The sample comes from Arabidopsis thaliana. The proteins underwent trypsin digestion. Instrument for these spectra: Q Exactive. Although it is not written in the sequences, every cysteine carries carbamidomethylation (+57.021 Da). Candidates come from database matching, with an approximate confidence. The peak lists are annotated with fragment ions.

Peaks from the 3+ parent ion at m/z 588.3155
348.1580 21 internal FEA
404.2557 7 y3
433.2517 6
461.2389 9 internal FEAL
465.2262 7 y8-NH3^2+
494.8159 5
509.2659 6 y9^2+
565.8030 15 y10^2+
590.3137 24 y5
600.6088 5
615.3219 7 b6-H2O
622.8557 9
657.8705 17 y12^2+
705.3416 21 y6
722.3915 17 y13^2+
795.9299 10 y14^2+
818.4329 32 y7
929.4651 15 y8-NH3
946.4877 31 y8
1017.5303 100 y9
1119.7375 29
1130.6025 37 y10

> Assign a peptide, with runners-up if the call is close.
ATFEALIAQLDGEKEK (very high)

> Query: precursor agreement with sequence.
That is an error of +5.5 ppm, since the calculated m/z is 588.3122.

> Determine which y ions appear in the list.
y3, y5, y6, y7, y8, y9, y10, y12, y13 and y14.

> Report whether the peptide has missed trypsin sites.
Cleavage was missed after K14, for a total of 1.